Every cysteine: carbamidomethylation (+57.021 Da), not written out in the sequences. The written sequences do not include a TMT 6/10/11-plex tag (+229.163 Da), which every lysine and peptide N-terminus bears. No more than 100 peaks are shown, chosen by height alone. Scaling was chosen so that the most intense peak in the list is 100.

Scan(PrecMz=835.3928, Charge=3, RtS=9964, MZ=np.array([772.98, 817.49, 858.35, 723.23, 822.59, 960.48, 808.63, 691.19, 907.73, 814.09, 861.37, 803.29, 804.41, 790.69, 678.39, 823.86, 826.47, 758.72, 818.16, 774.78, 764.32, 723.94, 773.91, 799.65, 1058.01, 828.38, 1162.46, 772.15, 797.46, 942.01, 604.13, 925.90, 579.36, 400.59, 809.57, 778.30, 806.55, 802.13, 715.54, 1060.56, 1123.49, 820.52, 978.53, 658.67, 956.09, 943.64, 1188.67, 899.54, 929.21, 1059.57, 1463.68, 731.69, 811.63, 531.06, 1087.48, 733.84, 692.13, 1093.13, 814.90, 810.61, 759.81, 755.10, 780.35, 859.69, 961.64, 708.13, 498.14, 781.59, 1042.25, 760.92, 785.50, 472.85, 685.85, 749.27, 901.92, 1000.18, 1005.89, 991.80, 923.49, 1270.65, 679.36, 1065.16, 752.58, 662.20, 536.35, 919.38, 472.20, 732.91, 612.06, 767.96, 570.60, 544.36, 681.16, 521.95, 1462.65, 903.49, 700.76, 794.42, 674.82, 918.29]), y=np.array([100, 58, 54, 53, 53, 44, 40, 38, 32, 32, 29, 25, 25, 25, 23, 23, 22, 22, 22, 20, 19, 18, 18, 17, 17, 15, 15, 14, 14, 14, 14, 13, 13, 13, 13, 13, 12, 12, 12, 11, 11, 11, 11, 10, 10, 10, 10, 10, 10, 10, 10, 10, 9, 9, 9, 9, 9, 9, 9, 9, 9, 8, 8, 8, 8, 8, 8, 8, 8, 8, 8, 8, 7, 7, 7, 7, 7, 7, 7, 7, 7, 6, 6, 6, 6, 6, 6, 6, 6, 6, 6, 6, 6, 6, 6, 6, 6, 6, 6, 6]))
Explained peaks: y5 at 604.13 | y6 at 691.19 | y8 at 861.37 | y9 at 960.48 | y10 at 1059.57 | y11 at 1188.67 | y12++ at 674.82 | y13 at 1462.65 | y13++ at 731.69 | b3 at 544.36 | b5 at 828.38 | b6++ at 472.20 | b9++ at 658.67 | b10++ at 723.23 | b11++ at 772.98 | b12++ at 822.59 | b13++ at 858.35 | b17++ at 1058.01 | y16++ or b14++ at 907.73 | y6 13C at 692.13 | y9 13C at 961.64
Interpretation: ANEFHDVNCEVVAVSVDSHF (confident)
Modifications: only the fixed ones
Theoretical neutral mass: 2503.1641 Da
Backbone bonds with an ion: 13 of 19
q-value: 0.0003
Order not shown by the fragments: A1-E3, F4-H5, V16-D17, S18-F20

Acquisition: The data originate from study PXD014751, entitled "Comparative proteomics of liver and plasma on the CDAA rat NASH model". The biological material was derived from Rattus norvegicus. Sample details: strain: Han Wistar (RjHan:WI); time: 12 weeks on diet; diet: CDAA and CSAA animals mixed in one TMT plex. Protease: trypsin. Instrument used: Orbitrap Fusion Lumos. Fragmentation used: CID. Fragment masses are of low resolution, good to about 0.5 m/z.